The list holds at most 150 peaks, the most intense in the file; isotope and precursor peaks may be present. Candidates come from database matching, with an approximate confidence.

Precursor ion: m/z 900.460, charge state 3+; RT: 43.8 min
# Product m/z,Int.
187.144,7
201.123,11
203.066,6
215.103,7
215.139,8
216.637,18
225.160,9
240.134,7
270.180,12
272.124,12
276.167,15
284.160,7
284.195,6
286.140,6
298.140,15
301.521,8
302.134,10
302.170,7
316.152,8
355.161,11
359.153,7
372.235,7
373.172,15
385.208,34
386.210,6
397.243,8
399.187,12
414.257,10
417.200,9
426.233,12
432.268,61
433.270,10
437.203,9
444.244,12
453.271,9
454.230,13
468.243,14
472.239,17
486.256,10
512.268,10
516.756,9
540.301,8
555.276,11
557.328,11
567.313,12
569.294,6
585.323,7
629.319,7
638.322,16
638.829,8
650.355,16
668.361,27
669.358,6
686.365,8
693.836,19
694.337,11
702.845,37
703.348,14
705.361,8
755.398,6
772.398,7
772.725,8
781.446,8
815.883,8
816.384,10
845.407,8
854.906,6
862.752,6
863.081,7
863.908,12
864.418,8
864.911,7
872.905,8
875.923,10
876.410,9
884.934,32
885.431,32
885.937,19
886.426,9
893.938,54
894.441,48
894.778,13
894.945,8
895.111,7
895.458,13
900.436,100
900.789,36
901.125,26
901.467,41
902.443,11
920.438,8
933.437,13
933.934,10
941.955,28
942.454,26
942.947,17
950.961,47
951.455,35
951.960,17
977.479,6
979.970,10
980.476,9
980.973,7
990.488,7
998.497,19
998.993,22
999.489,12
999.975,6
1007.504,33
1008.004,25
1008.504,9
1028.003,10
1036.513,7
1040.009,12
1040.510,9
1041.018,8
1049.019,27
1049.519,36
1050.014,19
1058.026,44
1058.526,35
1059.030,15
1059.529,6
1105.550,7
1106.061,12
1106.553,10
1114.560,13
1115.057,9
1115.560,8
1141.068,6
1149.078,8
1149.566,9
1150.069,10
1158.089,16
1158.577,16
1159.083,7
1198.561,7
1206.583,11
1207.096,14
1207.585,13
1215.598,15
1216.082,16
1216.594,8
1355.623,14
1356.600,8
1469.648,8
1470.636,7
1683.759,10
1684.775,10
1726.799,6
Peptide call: LGVDSLTINPGLDESRPTESADTRR
How sure: 0.98
PTMs: none
Molecular formula: C111H187N35O43
Calculated monoisotopic mass: 2698.3522 Da
Matched intensity: 62%
Cleavages seen: 13 of 24
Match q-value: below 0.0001
Source protein: Mannose-1-phosphate guanyltransferase (OGH68_05600, A0ABY6IHB4)
Organism: Streptomyces peucetius
Neutral mass: 2698.358 Da
Order not fixed by the main ion series: L1-V3, G11-D13, S15-R16, P17-E19, S20-D22, T23-R25
Assignments: y3 (432.268) | y3(2+) (216.637) | y6 (705.361) | y9(2+) (516.756) | y11(2+) (638.322) | y12(2+) (702.845) | y15(2+) (845.407) | y16(2+) (893.938) | y17(2+) (950.961) | y18(2+) (1007.504) | y19(2+) (1058.026) | y20(2+) (1114.560) | y21(2+) (1158.089) | y22(2+) (1215.598) | b3 (270.180) | b4 (385.208) | b5 (472.239) | b6 (585.323) | b7 (686.365) | y3-H2O (414.257) | y7-H2O (816.384) | y11-H2O(2+) (629.319) | y12-H2O(2+) (693.836) | y16-H2O(2+) (884.934) | y17-H2O(2+) (941.955) | y18-H2O(2+) (998.497) | y19-H2O(2+) (1049.019) | y20-H2O(2+) (1105.550) | y20-NH3(2+) (1106.061) | y21-H2O(2+) (1149.078) | y22-H2O(2+) (1206.583) | b5-H2O (454.230) | b6-H2O (567.313) | b7-H2O (668.361) | b8-H2O (781.446) | a5 (444.244) | a6 (557.328) | internal-LT-CO (187.144) | internal-SL (201.123) | internal-DS (203.066) | internal-VD (215.103) | internal-LT (215.139) | internal-GVD (272.124) | internal-SLT-H2O (284.160) | internal-GLD (286.140) | internal-DSL-H2O (298.140) | internal-VDS (302.134) | internal-SLT (302.170) | internal-DSL (316.152) | internal-GVDS (359.153) | internal-DSLT (417.200) | internal-TINP (426.233) | b4 isotope (386.210) | y3 isotope (433.270) | y11(2+) isotope (638.829) | b7-H2O isotope (669.358) | y12-H2O(2+) isotope (694.337) | y12(2+) isotope (703.348) | y16-H2O(2+) isotope (885.431) | y16-H2O(2+) 2nd isotope (885.937) | y16(2+) isotope (894.441) | y16(2+) 2nd isotope (894.945) | y17-H2O(2+) isotope (942.454) | y17-H2O(2+) 2nd isotope (942.947) | y17(2+) isotope (951.455) | y17(2+) 2nd isotope (951.960) | y18-H2O(2+) isotope (998.993) | y18-H2O(2+) 2nd isotope (999.489) | y18(2+) isotope (1008.004) | y18(2+) 2nd isotope (1008.504) | y19-H2O(2+) isotope (1049.519) | y19-H2O(2+) 2nd isotope (1050.014) | y19(2+) isotope (1058.526) | y19(2+) 2nd isotope (1059.030) | y19(2+) 3rd isotope (1059.529) | y20-NH3(2+) isotope (1106.553) | y20(2+) isotope (1115.057) | y20(2+) 2nd isotope (1115.560) | y22-H2O(2+) isotope (1207.096)

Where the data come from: The sample was taken from Streptomyces peucetius subsp. caesius. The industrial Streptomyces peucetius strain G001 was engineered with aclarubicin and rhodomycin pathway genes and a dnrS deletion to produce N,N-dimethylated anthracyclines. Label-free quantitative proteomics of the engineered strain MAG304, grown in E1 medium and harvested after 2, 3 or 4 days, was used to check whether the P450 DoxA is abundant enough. The protein sample was treated with trypsin for digestion. Instrument: Q Exactive HF (fragmentation by HCD).